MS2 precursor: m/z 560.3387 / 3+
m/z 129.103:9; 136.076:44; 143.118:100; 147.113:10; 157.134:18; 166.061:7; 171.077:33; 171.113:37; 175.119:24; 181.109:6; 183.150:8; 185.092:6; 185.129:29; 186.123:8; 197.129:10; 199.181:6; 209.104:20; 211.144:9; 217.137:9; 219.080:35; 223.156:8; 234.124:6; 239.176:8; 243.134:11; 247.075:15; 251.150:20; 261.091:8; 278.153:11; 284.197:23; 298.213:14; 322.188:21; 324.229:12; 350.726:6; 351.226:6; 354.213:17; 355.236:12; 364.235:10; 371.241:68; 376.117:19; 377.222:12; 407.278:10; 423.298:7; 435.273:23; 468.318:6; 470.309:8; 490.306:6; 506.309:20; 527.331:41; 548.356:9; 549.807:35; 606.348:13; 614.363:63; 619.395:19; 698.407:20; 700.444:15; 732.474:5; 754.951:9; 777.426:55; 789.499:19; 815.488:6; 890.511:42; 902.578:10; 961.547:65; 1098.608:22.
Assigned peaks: 175.12 -> y1; 371.24 -> y3; 186.12 -> y3++; 470.31 -> y4; 527.33 -> y5; 614.36 -> y6; 777.43 -> y7; 890.51 -> y8; 961.55 -> y9; 1098.61 -> y10; 549.81 -> y10++; 606.35 -> y11++; 698.41 -> y13++; 754.95 -> y14++; 171.11 -> b2; 284.20 -> b3; 355.24 -> b4; 468.32 -> b5; 789.50 -> b8; 902.58 -> b9; 354.21 -> y3-NH3; 350.73 -> b7-H2O++; 143.12 -> a2; 157.13 -> int IA-CO; 181.11 -> int HA-CO; 185.13 -> int IA; 197.13 -> int VP; 209.10 -> int HA; 223.16 -> int LH-CO; 251.15 -> int LH; 298.21 -> int LIA; 322.19 -> int LHA; 364.24 -> int ILH; 435.27 -> int AILH; 136.08 -> imm. Y
Proposed peptide: GLIAILHALYSGVPVR [firm]
Mods: none; Calculated monoisotopic mass: 1677.9930 Da; Explained intensity: 73%; Cleavages seen: 13 of 15; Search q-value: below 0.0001; Taxon: Paracoccus denitrificans; Precursor neutral mass: 1677.994 Da; Residues whose order the peaks leave open: G1-L2, P14-V15
Likely also present: DMEMLEINPLIVMK (3+), giving 147.11 -> y1; 247.08 -> b2; 278.15 -> y2; 376.12 -> b3; 377.22 -> y3; 490.31 -> y4; 700.44 -> y6

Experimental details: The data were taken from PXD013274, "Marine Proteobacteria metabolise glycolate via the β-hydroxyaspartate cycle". Material from Paracoccus denitrificans PD1222 was analysed. Recorded for this sample: strain: PD1222; material: cells; time: mid-exponential phase; extract: SDS lysate, tryptic peptides (SP3). Cleavage enzyme: trypsin. The measurements were made on Q Exactive.